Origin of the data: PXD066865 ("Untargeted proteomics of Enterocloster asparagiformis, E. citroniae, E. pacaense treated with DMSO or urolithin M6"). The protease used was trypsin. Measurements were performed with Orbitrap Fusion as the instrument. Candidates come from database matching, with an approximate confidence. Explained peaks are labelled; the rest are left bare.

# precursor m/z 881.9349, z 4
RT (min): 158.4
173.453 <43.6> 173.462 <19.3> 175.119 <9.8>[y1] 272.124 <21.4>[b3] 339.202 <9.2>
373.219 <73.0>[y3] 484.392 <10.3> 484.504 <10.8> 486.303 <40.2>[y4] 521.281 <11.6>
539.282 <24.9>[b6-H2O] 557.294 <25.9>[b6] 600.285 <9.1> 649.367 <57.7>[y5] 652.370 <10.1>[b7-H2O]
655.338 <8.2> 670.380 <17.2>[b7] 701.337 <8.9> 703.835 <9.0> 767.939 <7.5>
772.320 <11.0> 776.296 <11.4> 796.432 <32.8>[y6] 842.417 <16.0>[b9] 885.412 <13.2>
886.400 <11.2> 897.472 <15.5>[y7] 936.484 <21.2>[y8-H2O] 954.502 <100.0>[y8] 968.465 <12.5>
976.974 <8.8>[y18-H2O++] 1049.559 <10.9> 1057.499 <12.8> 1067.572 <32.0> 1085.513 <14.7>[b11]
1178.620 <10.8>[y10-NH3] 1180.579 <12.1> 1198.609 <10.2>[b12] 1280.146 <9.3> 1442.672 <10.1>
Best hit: EAAITALGDWGLQDIQSGAEDTSQLGTFYLPTR, 90%
Mods: none | Elemental formula: C155H238N40O54 | Theoretical neutral mass: 3523.7107 Da | Precursor mass error: -0.1 ppm | Explained intensity: 63% | Backbone bonds with an ion: 13 of 32 | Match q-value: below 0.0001 | Stretches of unproven order: E1-A3, I4-A6, G8-D9, W10-G11, Q13-L25, P31-T32